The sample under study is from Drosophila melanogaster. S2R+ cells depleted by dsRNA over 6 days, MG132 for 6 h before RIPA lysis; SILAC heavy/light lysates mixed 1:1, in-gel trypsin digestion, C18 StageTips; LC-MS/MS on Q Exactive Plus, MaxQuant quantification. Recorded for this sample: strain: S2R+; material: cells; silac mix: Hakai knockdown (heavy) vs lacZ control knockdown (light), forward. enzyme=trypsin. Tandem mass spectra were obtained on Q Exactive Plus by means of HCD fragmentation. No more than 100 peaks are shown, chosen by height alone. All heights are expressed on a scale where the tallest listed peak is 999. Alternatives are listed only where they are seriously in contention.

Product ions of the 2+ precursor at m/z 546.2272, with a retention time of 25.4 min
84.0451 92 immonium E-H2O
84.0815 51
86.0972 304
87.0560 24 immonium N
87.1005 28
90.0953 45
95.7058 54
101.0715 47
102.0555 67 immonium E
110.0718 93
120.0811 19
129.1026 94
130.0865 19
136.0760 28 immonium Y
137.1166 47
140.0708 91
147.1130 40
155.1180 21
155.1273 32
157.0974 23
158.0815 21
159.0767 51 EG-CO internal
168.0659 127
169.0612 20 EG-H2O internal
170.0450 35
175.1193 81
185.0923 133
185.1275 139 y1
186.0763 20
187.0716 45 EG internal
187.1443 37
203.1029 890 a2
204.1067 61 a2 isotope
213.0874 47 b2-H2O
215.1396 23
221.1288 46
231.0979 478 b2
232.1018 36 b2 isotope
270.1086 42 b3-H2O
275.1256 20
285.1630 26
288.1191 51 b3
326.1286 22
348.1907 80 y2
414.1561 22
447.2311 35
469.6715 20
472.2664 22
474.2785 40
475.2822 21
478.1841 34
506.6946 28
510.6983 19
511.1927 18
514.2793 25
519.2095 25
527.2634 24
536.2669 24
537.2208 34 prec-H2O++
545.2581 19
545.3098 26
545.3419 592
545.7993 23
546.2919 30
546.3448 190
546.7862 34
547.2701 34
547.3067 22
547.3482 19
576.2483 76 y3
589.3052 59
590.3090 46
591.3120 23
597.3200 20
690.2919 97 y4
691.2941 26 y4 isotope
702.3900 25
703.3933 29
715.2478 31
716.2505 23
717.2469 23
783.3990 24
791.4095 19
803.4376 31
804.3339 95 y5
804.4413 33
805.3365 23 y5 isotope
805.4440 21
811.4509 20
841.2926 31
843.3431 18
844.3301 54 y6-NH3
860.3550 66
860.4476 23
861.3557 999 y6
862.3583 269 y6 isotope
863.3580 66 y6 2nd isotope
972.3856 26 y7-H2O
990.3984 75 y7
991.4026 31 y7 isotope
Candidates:
1. TEGNNC(nem)YR(+10) (confidence 99%)
Modified residues: N-ethylmaleimide on C6 and a heavy SILAC label on R8
Chemical formula: C37[13C]6H64N10[15N]4O17S
Calculated monoisotopic mass: 1090.4377 Da
Bonds covered: 7 of 7
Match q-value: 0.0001
Protein match: RE66761p (Tom70, Q8MT29)
Residues: 95-102
Organism: Drosophila melanogaster
Measured neutral mass: 1090.440 Da